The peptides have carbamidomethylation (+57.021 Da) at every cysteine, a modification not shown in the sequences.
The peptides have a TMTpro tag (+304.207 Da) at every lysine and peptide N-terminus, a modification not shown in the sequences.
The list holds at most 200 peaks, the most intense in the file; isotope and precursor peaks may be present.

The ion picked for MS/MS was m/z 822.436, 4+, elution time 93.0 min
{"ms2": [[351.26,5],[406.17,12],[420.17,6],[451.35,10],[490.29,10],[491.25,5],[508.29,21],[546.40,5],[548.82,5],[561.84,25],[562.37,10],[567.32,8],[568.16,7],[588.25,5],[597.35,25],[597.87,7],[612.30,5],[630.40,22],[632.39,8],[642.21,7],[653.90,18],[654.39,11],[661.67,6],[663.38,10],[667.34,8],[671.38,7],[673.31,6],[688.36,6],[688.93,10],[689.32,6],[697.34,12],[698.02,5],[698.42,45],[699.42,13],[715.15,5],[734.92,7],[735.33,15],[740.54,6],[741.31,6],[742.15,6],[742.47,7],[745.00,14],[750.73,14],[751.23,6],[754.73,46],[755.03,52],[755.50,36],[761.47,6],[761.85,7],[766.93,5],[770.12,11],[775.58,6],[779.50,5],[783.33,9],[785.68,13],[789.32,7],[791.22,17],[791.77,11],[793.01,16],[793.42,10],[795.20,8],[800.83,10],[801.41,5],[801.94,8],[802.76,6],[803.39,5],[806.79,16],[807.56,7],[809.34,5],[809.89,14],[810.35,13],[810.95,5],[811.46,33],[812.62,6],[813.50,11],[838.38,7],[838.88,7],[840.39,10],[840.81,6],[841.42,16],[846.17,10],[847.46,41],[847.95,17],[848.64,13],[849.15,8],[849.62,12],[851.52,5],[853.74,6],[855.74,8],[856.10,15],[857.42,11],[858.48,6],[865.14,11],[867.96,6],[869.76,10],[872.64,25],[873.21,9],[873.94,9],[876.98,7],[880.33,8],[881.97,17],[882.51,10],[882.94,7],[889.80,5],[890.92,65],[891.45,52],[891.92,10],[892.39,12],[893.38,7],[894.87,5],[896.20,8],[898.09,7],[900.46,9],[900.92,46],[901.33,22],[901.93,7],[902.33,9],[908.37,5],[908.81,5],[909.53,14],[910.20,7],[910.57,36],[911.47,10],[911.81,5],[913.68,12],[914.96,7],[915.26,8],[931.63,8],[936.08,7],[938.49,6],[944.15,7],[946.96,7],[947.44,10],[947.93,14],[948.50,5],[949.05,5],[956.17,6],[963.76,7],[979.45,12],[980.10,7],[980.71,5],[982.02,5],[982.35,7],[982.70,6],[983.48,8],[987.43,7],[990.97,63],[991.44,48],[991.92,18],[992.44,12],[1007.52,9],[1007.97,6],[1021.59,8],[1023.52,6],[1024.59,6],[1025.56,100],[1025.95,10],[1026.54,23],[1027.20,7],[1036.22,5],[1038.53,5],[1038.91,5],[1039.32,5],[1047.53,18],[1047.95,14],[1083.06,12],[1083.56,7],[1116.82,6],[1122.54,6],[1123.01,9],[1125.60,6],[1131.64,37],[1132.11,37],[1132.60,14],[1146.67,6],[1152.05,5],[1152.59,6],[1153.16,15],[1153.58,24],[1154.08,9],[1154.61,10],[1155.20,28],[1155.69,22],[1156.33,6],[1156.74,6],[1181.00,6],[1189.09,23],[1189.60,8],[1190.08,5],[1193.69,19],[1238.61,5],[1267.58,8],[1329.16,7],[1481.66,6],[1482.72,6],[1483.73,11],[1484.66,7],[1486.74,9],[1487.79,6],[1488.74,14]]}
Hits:
  YVMIVDPAISISGPAGSYRPYDEGLRR	99%
Intensity explained: 25%
Taxon: Macaca mulatta
Fragment annotation: b6+ = 1025.56; y16++ = 890.92; y18++ = 990.97; y21+++ = 755.03; b3+ = 698.42; y15++ = 847.46; y21++ = 1131.64; b5+ = 910.57; b4+ = 811.46; y22++ = 1189.09; y5+ = 630.40; b8+ = 1193.69; y19++ = 1047.53; b3+ M+1 = 699.42; y20++ = 1083.06; y22+++ or b4-H2O+ = 793.42; b5+ M+1 = 911.47; y17++ = 947.44; b2+ = 567.32; b4+ M+1 = 812.62; y23++ = 1238.61

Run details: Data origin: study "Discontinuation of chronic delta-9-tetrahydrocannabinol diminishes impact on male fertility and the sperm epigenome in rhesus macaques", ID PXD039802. Sample: Macaca mulatta. Recorded for this sample: run type: fraction series; material: seminal fluid; mixed conditions: pre-THC, moderate THC, heavy THC and post-discontinuation samples plus pooled reference. Cleaved with trypsin. Spectra were acquired on Orbitrap Fusion. Expect fragment mass errors of up to 0.5 m/z.